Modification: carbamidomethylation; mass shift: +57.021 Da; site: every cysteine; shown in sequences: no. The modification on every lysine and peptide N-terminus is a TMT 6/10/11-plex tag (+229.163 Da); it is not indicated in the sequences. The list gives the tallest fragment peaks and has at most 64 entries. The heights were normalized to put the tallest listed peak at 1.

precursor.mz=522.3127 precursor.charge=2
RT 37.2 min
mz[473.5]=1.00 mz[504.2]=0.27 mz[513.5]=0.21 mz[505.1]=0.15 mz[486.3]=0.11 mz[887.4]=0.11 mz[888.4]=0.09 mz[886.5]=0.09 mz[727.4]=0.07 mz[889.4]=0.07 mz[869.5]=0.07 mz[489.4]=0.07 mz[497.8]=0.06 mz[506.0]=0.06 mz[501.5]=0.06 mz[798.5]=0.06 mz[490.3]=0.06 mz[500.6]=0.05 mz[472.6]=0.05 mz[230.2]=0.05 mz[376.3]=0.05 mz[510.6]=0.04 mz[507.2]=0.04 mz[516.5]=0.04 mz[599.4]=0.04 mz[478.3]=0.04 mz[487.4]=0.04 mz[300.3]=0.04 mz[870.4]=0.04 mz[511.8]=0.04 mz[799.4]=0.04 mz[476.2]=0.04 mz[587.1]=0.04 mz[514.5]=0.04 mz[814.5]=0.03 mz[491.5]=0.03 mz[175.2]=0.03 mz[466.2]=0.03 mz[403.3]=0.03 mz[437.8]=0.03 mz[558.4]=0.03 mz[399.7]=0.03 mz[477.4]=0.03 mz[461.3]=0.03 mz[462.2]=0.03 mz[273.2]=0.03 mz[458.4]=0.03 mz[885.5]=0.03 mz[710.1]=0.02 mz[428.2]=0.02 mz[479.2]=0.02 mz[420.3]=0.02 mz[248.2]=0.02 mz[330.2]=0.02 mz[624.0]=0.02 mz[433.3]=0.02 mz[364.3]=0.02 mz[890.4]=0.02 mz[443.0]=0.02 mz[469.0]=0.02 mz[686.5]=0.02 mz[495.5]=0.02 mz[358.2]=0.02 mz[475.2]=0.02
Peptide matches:
1) GAQIQAAR | 0.99
Molecular formula: C41[13C]4H79N14[15N]O13
Calculated mass: 1042.6086 Da
Mass error: +2.1 ppm
Explained intensity: 21%
From protein: BRCA1-A complex subunit Abraxas 1 (ABRAXAS1, Q6UWZ7)
Residues: 259-266
Precursor neutral mass: 1042.611 Da
Fragment annotation: 175.2 [y1], 330.2 [a2], 358.2 [b2], 428.2 [y4-NH3], 458.4 [a3], 486.3 [b3], 487.4 [b3 isotope], 513.5 [prec-H2O(2+)], 558.4 [y5], 599.4 [b4], 686.5 [y6], 727.4 [b5], 798.5 [b6], 799.4 [b6 isotope], 869.5 [b7], 870.4 [b7 isotope]

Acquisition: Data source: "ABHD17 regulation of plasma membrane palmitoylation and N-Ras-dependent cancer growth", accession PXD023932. The sample was obtained from Homo sapiens. Experimental condition: strain: OCI-AML3; material: cells. The proteins underwent trypsin digestion. Fragmentation = CID. Expect fragment mass errors of up to 0.5 m/z.